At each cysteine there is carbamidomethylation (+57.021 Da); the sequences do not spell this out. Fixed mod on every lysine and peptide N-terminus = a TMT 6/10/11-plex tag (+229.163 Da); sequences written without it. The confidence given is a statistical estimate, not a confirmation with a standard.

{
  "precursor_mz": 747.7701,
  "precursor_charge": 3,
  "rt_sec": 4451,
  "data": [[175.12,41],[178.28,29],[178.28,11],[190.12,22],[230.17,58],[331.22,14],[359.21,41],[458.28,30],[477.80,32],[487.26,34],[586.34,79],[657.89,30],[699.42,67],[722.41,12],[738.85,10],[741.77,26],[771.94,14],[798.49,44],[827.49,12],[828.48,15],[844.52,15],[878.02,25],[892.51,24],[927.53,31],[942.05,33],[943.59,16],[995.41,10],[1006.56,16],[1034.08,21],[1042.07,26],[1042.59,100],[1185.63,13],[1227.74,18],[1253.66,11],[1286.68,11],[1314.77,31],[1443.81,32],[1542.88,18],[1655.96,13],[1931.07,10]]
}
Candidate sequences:
1) EGEKAVLENNLGAAVLR [40%]
Precursor neutral mass: 2240.288 Da
Peak annotations: y1+ at 175.12, whole tag at 230.17, a1+ at 331.22, b1+ at 359.21, b8++ at 657.89, prec-H2O+++ at 741.77, b10++ at 771.94, b11++ at 828.48, b13++ at 892.51, y9+ at 927.53, y16++ at 942.05, b16++ at 1034.08, b8+ at 1314.77, b10+ at 1542.88, b11+ at 1655.96

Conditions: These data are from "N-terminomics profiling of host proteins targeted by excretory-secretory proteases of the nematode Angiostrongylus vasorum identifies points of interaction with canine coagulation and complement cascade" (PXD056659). Organisms in this study: Canis lupus familiaris and Angiostrongylus vasorum. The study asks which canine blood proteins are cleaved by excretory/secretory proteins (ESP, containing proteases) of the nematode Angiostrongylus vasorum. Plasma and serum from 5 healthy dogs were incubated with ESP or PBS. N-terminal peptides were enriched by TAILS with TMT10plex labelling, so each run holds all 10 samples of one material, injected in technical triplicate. Conditions of this sample: material: serum; health: healthy; tmt channels: Angiostrongylus vasorum ESP-treated and PBS control, 5 dogs each; extract: post-polymer N-terminal peptides (TAILS). Digestion: trypsin. Instrument: Orbitrap Fusion Lumos, HCD.